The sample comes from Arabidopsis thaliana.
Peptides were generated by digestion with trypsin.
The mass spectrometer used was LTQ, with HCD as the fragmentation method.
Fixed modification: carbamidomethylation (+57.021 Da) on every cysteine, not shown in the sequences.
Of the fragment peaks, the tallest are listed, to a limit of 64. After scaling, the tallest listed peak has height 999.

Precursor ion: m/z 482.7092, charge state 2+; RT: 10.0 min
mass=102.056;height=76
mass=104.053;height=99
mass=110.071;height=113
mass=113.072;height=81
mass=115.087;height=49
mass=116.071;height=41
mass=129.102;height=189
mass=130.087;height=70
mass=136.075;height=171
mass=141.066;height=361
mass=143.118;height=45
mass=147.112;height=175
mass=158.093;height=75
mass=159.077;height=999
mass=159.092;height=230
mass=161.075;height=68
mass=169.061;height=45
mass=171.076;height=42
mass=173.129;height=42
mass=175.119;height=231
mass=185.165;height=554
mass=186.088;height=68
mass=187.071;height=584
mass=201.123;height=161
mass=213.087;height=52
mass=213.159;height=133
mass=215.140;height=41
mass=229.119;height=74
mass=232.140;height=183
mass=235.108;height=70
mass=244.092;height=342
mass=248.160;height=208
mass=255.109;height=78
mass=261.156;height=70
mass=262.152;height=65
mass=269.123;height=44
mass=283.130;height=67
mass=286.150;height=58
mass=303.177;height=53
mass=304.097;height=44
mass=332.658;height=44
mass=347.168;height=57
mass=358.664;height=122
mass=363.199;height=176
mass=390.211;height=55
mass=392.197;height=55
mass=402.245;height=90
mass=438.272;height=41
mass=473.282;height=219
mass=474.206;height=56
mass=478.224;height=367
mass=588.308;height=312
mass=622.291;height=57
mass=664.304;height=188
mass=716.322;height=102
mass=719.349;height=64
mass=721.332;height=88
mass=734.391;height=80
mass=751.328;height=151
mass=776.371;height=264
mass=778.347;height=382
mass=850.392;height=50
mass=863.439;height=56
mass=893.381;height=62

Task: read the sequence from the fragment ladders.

The precursor ion (m/z 482.7092, charge 2+) has a neutral mass of 963.404 Da.

Start at 19.018 (water plus a proton) and follow the y series from the C-terminus:
y1 175.119: +156.101 = R
y2 262.152: +87.033 = S
y3 363.199: +101.047 = T
y4 478.224: +115.025 = D
y5 664.304: +186.080 = W
y6 721.332: +57.028 = G
y7 778.347: +57.015 = G
y8 893.381: +115.034 = D
From the last y ion up to MH+: 71.03 = A

The b-ion series, read from the N-terminus, with a start of 1.007 (one proton):
b(n) 187.071: +186.064 = a gap, perhaps W, or A + D, or E + G
b(n) 244.092: +57.021 = G

The matched sequence, ADGGWDTSR, has a theoretical mass of 963.405 Da.

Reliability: 99%
Peak assignments: 175.119 = y1, 262.152 = y2, 363.199 = y3, 478.224 = y4, 664.304 = y5, 332.658 = y5^2+, 721.332 = y6, 778.347 = y7, 893.381 = y8, 187.071 = b2, 244.092 = b3, 158.093 = y1-17, 169.061 = b2-18, 159.077 = a2, 159.092 = immonium W
Probably co-isolated: DAGMDAVQR (2+), giving 303.177 = y2, 402.245 = y3, 473.282 = y4, 588.308 = y5, 719.349 = y6, 776.371 = y7